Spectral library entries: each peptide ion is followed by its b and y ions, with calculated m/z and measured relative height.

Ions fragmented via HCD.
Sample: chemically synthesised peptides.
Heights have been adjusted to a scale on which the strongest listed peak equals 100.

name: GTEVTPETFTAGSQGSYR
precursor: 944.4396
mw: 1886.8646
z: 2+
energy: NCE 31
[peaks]
1) 1600.7601=6 y15
2) 1501.6918=25 y14
3) 1400.6440=100 y13
4) 1303.5913=2 y12
5) 1174.5487=12 y11
6) 1073.5011=18 y10
7) 926.4326=26 y9
8) 825.3849=21 y8
9) 754.3478=14 y7
10) 751.3495=6 y14++
11) 700.8257=15 y13++
12) 697.3264=9 y6
13) 610.2944=4 y5
14) 537.2542=1 y10++
15) 488.2351=15 b5
16) 482.2358=6 y4
17) 425.2143=5 y3
18) 387.1874=5 b4
19) 338.1823=1 y2
20) 288.1190=27 b3
21) 175.1190=18 y1
22) 159.0764=11 b2

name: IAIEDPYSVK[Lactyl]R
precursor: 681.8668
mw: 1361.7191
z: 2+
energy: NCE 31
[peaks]
1) 1249.6423=9 y10
2) 1178.6052=15 y9
3) 1065.5211=33 y8
4) 988.4986=1 b9
5) 936.4785=34 y7
6) 821.4516=100 y6
7) 802.3981=2 b7
8) 724.3988=6 y5
9) 625.3248=1 y10++
10) 589.8062=1 y9++
11) 561.3355=15 y4
12) 542.2820=5 b5
13) 533.2642=1 y8++
14) 474.3035=6 y3
15) 468.7429=3 y7++
16) 427.2551=6 b4
17) 411.2294=14 y6++
18) 375.2350=5 y2
19) 298.2125=10 b3
20) 185.1284=66 b2
21) 175.1190=27 y1

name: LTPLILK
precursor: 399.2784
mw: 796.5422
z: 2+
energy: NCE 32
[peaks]
1) 684.4655=10 y6
2) 583.4178=100 y5
3) 538.3599=1 b5
4) 486.3650=9 y4
5) 425.2758=2 b4
6) 373.2809=19 y3
7) 342.7364=1 y6++
8) 312.1918=2 b3
9) 292.2125=49 y5++
10) 260.1969=15 y2
11) 215.1390=34 b2
12) 147.1128=10 y1

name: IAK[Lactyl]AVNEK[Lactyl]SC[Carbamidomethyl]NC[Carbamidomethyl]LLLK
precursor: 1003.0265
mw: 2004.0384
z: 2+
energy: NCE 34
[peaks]
1) 1450.7029=17 y11
2) 998.5517=4 b8
3) 555.3501=7 b5
4) 486.3650=8 y4
5) 456.2816=28 b4
6) 385.2445=100 b3
7) 373.2809=11 y3
8) 260.1969=18 y2
9) 185.1284=12 b2
10) 147.1128=17 y1